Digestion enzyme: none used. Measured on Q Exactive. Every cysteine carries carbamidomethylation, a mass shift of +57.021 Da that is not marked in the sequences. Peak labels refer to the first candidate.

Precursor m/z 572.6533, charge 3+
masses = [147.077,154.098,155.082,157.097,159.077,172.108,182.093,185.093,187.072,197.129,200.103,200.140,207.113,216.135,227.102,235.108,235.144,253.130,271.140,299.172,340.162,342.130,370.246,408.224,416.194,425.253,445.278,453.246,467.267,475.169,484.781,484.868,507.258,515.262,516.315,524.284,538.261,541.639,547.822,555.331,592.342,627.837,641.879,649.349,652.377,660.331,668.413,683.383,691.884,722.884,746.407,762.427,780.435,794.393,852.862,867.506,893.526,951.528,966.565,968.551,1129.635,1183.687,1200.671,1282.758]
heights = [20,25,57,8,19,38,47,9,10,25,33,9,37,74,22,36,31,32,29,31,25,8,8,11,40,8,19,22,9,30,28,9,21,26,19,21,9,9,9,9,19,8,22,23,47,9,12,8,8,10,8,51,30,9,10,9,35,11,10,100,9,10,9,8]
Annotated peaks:
m/z 445.28: y4
m/z 516.32: y5 +A
m/z 968.55: y10
m/z 484.78: y10(2+)
m/z 1183.69: y12 +SK
m/z 592.34: y12(2+)
m/z 1282.76: y13 +V
m/z 641.88: y13(2+)
m/z 200.10: b2 +QA
m/z 271.14: b3 +A
m/z 299.17: y3-H2O
m/z 951.53: y10-NH3
m/z 182.09: b2-H2O
m/z 253.13: b3-H2O
m/z 416.19: b4-H2O
m/z 515.26: b5-H2O
m/z 691.88: b14-NH3(2+)
m/z 172.11: a2
m/z 340.16: internal PGAN
m/z 370.25: internal KQI
m/z 453.25: internal PGANL
m/z 524.28: internal PGANLA
Putative IDs:
  QAAYVSKPGANLAKQIG 0.90
Error: +0.8 ppm
Bonds covered: 7 of 16
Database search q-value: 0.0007
Source protein: Hepatocyte growth factor receptor (Met, P16056)
Position in protein: 317-333
Species: Mus musculus
Measured neutral mass: 1714.938 Da
Order not shown by the fragments: Q1-A2, S6-K7, P8-L12, K14-G17